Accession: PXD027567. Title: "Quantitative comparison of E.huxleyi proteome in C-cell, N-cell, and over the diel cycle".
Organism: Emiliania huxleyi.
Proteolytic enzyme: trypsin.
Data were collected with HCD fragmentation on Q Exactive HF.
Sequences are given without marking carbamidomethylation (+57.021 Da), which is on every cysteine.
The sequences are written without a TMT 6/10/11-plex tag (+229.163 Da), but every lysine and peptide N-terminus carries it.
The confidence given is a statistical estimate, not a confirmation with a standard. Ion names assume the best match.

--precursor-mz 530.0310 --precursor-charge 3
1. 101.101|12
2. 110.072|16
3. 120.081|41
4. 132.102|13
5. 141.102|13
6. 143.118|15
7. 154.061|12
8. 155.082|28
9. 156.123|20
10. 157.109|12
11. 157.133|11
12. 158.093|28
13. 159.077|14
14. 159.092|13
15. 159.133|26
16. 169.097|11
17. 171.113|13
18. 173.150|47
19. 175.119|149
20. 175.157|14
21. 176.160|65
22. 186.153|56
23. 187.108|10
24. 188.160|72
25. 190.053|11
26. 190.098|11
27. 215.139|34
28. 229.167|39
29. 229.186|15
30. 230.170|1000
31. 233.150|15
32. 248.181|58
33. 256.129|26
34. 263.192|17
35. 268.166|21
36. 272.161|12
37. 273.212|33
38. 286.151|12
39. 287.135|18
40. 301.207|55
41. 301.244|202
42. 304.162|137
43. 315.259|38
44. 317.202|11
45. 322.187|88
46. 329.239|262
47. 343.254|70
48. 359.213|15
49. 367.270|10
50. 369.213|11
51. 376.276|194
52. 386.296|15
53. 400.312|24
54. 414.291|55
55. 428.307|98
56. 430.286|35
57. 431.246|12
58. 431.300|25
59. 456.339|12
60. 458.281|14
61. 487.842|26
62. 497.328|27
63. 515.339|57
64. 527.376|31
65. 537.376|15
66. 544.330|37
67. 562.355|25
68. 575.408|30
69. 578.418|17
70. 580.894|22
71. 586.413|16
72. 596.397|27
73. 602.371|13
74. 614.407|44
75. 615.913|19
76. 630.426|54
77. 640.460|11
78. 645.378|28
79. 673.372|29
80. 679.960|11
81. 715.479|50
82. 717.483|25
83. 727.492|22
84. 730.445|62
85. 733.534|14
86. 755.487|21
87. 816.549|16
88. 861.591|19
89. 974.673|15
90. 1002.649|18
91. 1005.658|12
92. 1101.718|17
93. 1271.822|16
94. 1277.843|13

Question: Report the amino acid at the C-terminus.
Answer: The residue is lysine (K).

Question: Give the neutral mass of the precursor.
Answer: Neutral mass: 1587.071 Da; formula: (m/z − 1.00728) × 3.

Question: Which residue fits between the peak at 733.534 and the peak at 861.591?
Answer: It works out to 128.057, which fits glutamine (Q) (residue mass 128.059).

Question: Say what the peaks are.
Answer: y1 +K at 376.276 | y2 +K at 733.534 | y2++ at 367.270 | y3 +Q at 861.591 | y3++ at 431.300 | y4 +I at 974.673 | y4++ at 487.842 | y5++ +V at 537.376 | y6++ +S at 580.894 | y7++ +V at 630.426 | b1 +V at 329.239 | b2 +V at 428.307 | b3 +S at 515.339 | b4 +V at 614.407 | b5 +I at 727.492 | b3-H2O at 497.328 | b4-H2O at 596.397 | a1 at 301.244 | a2 at 400.312 | a4 at 586.413 | tag ion at 230.170

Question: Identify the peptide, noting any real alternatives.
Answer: VVSVIQKK
Probability: 0.99
Not ruled out: none